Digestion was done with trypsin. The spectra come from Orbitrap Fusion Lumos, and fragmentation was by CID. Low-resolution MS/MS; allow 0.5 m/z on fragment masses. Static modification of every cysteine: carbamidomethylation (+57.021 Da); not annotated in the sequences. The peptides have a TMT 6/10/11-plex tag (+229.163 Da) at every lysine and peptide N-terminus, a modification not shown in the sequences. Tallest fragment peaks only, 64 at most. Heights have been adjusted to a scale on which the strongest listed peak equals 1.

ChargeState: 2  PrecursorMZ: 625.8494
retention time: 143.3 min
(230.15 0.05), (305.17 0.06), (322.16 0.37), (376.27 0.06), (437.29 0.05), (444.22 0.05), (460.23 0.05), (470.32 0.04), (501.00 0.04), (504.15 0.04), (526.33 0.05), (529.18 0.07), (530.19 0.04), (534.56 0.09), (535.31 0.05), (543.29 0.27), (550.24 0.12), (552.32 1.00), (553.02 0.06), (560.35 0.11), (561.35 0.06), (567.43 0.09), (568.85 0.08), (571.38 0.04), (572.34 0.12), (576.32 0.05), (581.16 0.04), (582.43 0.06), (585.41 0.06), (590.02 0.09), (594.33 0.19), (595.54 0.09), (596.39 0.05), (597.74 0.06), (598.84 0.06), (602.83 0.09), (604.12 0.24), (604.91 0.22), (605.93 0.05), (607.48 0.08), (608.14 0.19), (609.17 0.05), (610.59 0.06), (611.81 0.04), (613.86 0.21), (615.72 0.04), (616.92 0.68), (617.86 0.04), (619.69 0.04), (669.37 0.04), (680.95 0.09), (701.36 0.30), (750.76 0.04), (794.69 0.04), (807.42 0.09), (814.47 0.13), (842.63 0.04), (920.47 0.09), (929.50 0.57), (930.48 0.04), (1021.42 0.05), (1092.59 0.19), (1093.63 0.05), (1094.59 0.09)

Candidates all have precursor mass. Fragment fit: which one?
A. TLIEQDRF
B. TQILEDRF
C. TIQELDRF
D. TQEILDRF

Choice C, TIQELDRF. b and y ions with a match: 8 for A, 7 for B, 11 for C and 8 for D.

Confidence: 99%
Peak annotations: 305.17 -> y2-NH3+, 322.16 -> y2+, 437.29 -> y3+, 444.22 -> b2+, 543.29 -> b7++, 550.24 -> y4+, 572.34 -> b3+, 616.92 -> prec-H2O++, 701.36 -> b4+, 807.42 -> y6+, 814.47 -> b5+, 920.47 -> y7+, 929.50 -> b6+, 930.48 -> b6+ M+1